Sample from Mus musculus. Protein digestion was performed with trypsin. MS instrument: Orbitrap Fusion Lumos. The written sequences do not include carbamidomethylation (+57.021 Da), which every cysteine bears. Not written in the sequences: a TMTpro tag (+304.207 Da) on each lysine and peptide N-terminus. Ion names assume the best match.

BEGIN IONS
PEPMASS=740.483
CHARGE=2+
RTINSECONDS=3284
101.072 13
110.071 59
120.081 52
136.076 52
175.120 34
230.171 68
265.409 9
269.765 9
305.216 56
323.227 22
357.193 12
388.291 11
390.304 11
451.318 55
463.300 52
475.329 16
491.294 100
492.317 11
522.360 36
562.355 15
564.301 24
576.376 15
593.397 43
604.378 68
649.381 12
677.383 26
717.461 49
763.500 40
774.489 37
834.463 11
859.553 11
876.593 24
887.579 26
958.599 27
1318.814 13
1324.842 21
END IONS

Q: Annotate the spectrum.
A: 305.216 (whole tag) | 451.318 (y1) | 463.300 (a1) | 491.294 (b1) | 522.360 (y2) | 576.376 (a2) | 593.397 (y3) | 604.378 (b2) | 717.461 (b3) | 763.500 (y5) | 774.489 (b4) | 859.553 (y6-NH3) | 876.593 (y6) | 887.579 (b5) | 958.599 (b6)

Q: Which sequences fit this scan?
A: {"WLLGLAAK": "99%"}

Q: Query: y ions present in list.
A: y1, y2, y3, y5 and y6.